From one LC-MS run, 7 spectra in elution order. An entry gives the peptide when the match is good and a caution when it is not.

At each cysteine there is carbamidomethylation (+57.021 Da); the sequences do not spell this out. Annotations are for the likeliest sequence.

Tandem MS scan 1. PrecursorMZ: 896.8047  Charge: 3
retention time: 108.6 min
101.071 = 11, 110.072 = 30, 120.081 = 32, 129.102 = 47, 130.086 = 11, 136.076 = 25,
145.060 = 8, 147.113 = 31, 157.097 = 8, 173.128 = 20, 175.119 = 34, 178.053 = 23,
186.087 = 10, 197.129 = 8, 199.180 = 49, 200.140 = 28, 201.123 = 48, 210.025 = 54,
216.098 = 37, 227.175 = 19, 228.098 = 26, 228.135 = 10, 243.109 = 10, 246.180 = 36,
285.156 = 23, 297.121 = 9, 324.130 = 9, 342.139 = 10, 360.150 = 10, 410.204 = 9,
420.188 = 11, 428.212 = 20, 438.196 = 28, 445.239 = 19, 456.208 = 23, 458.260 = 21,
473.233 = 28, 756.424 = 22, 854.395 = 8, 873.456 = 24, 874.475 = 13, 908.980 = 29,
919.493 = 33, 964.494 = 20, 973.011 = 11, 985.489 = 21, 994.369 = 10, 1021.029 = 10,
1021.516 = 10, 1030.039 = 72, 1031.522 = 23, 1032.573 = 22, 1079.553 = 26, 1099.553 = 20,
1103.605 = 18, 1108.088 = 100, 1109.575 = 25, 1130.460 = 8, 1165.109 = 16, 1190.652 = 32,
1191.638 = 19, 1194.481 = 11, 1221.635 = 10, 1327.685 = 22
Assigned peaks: 101.071 Q immonium, 110.072 H immonium, 120.081 F immonium, 129.102 y1-H2O, 130.086 y1-NH3, 136.076 Y immonium, 145.060 b2, 147.113 y1, 157.097 int. GV, 200.140 int. NL-CO, 216.098 int. TN, 228.098 b3-H2O, 228.135 int. NL, 243.109 int. NQ, 246.180 y2, 285.156 int. NLG, 342.139 b4-H2O, 360.150 b4, 445.239 a5, 456.208 b5-NH3, 458.260 y4, 473.233 b5, 756.424 y7, 854.395 b9-NH3, 873.456 y16^2, 908.980 y17^2, 919.493 y8, 964.494 y18-NH3^2, 973.011 y18^2, 1021.029 y19-H2O^2, 1021.516 y19-NH3^2, 1030.039 y19^2, 1032.573 y9, 1079.553 y20^2, 1099.553 y21-NH3^2, 1103.605 y10, 1108.088 y21^2, 1190.652 y11, 1221.635 b24^2, 1327.685 y12
Best match: GSTNLGVNQAGFTLHSAIYAARPDVK picked at isotope +1, high
Calculated mass: 2686.3827 Da; Explained intensity: 66%; Backbone bonds with an ion: 17 of 25; Species: Homo sapiens

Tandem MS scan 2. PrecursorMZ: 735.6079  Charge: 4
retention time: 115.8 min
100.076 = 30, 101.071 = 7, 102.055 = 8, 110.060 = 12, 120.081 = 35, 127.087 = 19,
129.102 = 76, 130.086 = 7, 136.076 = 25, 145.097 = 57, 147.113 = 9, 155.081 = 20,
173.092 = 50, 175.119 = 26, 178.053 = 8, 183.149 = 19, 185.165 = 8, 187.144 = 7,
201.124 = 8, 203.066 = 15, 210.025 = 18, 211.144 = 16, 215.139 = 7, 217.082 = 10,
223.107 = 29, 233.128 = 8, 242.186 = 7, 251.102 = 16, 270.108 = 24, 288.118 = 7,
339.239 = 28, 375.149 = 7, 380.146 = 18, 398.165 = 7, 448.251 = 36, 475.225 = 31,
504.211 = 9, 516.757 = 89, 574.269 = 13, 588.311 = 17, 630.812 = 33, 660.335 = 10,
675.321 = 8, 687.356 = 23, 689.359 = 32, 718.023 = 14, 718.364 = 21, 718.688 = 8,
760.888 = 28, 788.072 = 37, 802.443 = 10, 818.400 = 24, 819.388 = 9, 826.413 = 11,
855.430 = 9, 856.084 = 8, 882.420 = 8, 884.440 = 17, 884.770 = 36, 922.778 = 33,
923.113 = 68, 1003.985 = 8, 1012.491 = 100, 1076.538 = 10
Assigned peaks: 101.071 Q immonium, 102.055 E immonium, 120.081 F immonium, 136.076 Y immonium, 145.097 a2, 155.081 b2-H2O, 173.092 b2, 175.119 y1, 183.149 int. PL-CO, 203.066 int. DS, 211.144 int. PL, 217.082 int. TD, 242.186 int. LK, 270.108 b3-H2O, 288.118 b3, 339.239 int. PLK, 375.149 b4, 448.251 y4, 504.211 int. PYQD, 516.757 y9^2, 574.269 y10^2, 630.812 y11^2, 660.335 y6, 675.321 y17^3, 687.356 y12^2, 718.023 y18^3, 760.888 y13^2, 788.072 y20^3, 818.400 y14^2, 826.413 y21^3, 855.430 y22^3, 884.440 y23^3, 884.770 y23^3+i, 922.778 y24^3, 923.113 y24^3+i, 1003.985 y17-NH3^2, 1012.491 b10, 1076.538 y18^2
Best match: ATDSSDPLKPYQDFIIDSREPDATTR picked at isotope +1, high
Calculated mass: 2937.3992 Da; Explained intensity: 69%; Backbone bonds with an ion: 17 of 25; Species: Homo sapiens

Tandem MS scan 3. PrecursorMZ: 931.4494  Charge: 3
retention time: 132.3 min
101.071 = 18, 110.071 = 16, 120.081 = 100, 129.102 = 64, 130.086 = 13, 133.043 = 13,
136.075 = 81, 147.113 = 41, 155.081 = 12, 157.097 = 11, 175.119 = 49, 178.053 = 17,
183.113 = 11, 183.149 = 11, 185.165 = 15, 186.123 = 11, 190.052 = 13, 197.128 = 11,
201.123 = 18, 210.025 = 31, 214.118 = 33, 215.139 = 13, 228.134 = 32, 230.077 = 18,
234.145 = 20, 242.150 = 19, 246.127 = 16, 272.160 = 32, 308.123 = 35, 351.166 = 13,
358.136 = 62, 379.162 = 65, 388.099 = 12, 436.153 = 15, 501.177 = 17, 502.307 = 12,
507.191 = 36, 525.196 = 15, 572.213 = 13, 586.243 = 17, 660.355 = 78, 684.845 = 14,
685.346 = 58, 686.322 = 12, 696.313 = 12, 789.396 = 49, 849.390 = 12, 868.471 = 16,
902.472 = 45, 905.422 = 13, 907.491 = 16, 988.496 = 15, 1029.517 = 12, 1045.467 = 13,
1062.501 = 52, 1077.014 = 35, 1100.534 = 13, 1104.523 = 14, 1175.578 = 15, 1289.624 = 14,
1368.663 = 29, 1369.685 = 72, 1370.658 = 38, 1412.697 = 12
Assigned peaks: 101.071 Q immonium, 120.081 F immonium, 129.102 y1-H2O, 130.086 y1-NH3, 133.043 C(cam) immonium, 147.113 y1, 230.077 b2, 234.145 y2, 358.136 b3, 586.243 b5, 660.355 y6, 789.396 y7, 902.472 y8, 1045.467 y9-NH3, 1062.501 y9, 1175.578 y10, 1289.624 y11
Best match: N(+0.98)NQLDPTSKEDFLNICIEPDTISK, low; NN(+0.98)QLDPTSKEDFLNICIEPDTISK, low
Species: Homo sapiens

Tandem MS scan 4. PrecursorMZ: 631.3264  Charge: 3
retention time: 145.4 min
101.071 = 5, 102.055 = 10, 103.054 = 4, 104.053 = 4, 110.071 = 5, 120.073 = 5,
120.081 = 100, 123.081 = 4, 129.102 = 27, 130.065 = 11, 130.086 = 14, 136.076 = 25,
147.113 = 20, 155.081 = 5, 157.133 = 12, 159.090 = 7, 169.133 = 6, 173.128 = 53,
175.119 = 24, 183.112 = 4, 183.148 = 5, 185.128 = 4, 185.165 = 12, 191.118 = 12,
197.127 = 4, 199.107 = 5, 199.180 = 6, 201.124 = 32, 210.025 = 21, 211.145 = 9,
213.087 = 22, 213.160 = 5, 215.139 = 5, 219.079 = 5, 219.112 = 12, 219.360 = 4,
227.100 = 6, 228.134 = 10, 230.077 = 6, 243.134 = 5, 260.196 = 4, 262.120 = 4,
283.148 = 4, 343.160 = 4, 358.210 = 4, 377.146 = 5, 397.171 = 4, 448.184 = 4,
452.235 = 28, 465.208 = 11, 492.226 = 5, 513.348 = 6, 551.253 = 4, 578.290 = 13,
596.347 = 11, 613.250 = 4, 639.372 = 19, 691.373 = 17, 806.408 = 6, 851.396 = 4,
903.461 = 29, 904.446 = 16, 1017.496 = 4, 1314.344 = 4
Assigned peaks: 120.081 F immonium, 129.102 y1-H2O, 130.086 y1-NH3, 147.113 y1, 157.133 int. AL-CO, 173.128 a2, 183.112 b2-H2O, 185.128 int. AL, 191.118 int. FA-CO, 201.124 b2, 213.087 int. PD, 219.112 int. FA, 228.134 int. LN, 230.077 int. DN, 262.120 int. NF, 343.160 int. IDN, 377.146 int. DNF, 448.184 y4-NH3, 452.235 y8^2, 465.208 y4, 578.290 y5, 691.373 y6, 806.408 y7, 903.461 y8, 1017.496 y9
Best match: SLIDNFALNPDILCSAK picked at isotope +1, high
Calculated mass: 1889.9557 Da; Explained intensity: 60%; Backbone bonds with an ion: 8 of 16; Species: Homo sapiens

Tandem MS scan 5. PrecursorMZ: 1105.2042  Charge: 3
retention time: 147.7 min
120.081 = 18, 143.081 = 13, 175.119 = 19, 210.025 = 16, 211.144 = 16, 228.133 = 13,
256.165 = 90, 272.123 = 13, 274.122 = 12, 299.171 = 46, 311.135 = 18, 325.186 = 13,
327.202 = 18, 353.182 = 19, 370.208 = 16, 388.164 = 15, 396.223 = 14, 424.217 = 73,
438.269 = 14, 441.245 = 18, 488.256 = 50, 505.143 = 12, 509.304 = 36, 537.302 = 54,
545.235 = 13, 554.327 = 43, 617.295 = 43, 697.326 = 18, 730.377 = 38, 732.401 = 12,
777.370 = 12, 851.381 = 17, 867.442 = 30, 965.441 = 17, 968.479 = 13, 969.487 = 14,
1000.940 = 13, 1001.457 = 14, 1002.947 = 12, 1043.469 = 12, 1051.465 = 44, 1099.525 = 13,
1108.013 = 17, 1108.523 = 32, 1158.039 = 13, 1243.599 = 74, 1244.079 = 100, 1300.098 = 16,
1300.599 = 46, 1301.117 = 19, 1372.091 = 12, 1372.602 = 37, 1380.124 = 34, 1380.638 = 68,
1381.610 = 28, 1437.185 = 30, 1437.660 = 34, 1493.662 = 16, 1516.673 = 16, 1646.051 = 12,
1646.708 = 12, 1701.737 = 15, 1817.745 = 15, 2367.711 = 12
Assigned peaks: 143.081 b2, 175.119 y1, 228.133 int. NL, 256.165 b3, 272.123 int. GDV, 274.122 int. LC, 299.171 int. LAN, 327.202 b4, 370.208 int. ALAN, 388.164 int. NLC, 424.217 b5-NH3, 441.245 b5, 488.256 y4, 537.302 b6-NH3, 554.327 b6, 617.295 y5, 697.326 b7-NH3, 730.377 y6, 851.381 y15^2, 867.442 y7, 965.441 y17^2, 968.479 y8, 969.487 y8+i, 1000.940 y18^2, 1051.465 y19^2, 1099.525 y9, 1108.013 y20^2, 1108.523 y20^2+i, 1243.599 y23^2, 1300.098 y24^2, 1300.599 y11, 1380.124 y25^2, 1701.737 y15
Best match: AALANLCIGDVITAIDGENTSNMTHLEAQNR picked at isotope +1, high
Calculated mass: 3311.5874 Da; Explained intensity: 59%; Backbone bonds with an ion: 20 of 30; Species: Homo sapiens

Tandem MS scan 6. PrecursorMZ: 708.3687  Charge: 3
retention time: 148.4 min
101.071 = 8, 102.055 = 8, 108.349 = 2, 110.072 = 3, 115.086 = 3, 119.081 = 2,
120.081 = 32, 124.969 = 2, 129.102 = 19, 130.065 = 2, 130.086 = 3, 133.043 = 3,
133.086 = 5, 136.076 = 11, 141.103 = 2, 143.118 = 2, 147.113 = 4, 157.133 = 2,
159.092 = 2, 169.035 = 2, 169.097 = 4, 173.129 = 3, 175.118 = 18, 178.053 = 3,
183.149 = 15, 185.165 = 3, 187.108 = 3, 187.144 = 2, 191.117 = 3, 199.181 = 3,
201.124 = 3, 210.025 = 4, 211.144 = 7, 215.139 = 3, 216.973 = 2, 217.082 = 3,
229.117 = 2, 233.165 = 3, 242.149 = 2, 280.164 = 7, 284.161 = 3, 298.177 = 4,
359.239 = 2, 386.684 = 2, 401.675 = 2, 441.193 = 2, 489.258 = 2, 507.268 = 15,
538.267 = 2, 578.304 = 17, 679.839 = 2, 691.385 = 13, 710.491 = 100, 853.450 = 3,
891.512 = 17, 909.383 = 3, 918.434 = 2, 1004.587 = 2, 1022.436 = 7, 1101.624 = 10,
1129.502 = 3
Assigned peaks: 101.071 Q immonium, 102.055 E immonium, 120.081 F immonium, 169.097 b2-NH3, 175.118 y1, 242.149 int. IAG, 280.164 int. PIS-H2O, 298.177 int. PIS, 489.258 y4-H2O, 507.268 y4, 578.304 y5, 691.385 y6, 891.512 y8, 909.383 b8, 1004.587 y9, 1101.624 y10
Best match: GKM(+15.99)DEQGFLPISLIAGFQR, high
Calculated mass: 2122.0881 Da; Explained intensity: 39%; Backbone bonds with an ion: 8 of 18; Species: Homo sapiens

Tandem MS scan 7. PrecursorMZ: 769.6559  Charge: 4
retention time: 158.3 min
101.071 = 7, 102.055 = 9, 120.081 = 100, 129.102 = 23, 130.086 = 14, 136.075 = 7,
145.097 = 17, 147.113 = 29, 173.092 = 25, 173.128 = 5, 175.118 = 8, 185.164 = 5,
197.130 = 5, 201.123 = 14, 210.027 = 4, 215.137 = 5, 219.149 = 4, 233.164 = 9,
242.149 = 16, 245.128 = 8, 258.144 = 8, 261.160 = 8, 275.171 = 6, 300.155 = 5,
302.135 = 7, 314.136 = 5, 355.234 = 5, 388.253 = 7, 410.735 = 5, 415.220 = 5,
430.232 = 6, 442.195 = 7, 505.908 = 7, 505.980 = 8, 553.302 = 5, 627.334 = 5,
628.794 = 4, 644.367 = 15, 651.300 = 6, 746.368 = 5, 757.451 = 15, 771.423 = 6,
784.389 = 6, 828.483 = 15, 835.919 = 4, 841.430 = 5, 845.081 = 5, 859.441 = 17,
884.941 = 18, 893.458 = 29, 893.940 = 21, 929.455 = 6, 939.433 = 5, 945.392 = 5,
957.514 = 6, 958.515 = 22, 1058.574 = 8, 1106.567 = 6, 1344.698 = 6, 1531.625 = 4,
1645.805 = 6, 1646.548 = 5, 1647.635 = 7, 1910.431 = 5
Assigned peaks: 101.071 Q immonium, 102.055 E immonium, 120.081 F immonium, 129.102 y1-H2O, 130.086 y1-NH3, 145.097 a2, 147.113 y1, 173.092 b2, 173.128 int. LS-CO, 201.123 int. LS, 233.164 int. FI-CO, 242.149 int. LQ, 245.128 int. PF, 258.144 y2-NH3, 261.160 int. FI, 275.171 y2, 302.135 b3, 388.253 y3, 415.220 b4, 627.334 y5-NH3, 644.367 y5, 746.368 b7, 757.451 y6, 828.483 y7, 841.430 b8-H2O, 859.441 b8, 884.941 y16-H2O^2, 893.940 y16^2, 929.455 y17^2, 957.514 y8, 958.515 b9, 1058.574 y9, 1344.698 y12
Best match: TAELSPFIVFIAPTDQ(+0.98)GTQTEALQQLQK, moderate; TAELSPFIVFIAPTDQGTQ(+0.98)TEALQQLQK, very low; TAELSPFIVFIAPTDQGTQTEALQQLQK picked at isotope +1, very low
Species: Homo sapiens

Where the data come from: Origin (species): Homo sapiens. Cleavage enzyme: trypsin. These are HCD spectra.